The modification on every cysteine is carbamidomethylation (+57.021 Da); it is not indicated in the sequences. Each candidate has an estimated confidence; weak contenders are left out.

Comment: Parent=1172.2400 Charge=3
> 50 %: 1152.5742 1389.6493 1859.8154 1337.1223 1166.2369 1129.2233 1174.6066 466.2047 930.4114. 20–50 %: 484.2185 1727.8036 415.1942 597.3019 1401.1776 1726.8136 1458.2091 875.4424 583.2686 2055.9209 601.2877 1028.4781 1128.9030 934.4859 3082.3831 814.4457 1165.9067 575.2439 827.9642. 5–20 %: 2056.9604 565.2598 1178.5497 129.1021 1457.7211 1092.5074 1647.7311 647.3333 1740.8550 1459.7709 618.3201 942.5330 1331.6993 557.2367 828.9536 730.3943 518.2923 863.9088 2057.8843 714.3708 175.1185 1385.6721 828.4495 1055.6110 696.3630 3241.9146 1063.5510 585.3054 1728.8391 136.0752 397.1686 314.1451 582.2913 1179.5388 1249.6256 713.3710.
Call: EGLN[Deamidated]SVIKPTQYKPVPDEEPNSTDVEETLER (90%)
Modifications: deamidation on N4; Calculated monoisotopic mass: 3513.6999 Da; Explained intensity: 51%; Bond coverage: 14 of 30; Taxon: Homo sapiens; Order taken from the database: G2-V6, P9-Y12, P14-V15, P16-D17, P20-N21, S22-D24, V25-E26, T28-E30
Peak assignments: 136.08: immonium Y, 175.12: y1, 397.17: b4-H2O, 518.29: y4, 583.27: b6-H2O, 601.29: b6, 618.32: int. PTQYK, 647.33: y5, 696.36: b7-H2O, 714.37: b7, 730.39: b13++, 828.45: b15++, 828.95: b15++ 13C, 875.44: y7, 930.41: y16++, 934.49: b17++, 1028.48: y18++, 1063.55: b19++, 1092.51: y19++, 1129.22: y30+++, 1166.24: p-H2O+++, 1178.55: y10, 1331.70: b12, 1337.12: y23++, 1389.65: y12, 1401.18: y24++, 1457.72: y25++, 1459.77: b13, 1647.73: y14, 1859.82: y16, 2055.92: y18

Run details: The sample was obtained from Homo sapiens. The digestion used trypsin. Fragmentation used: HCD.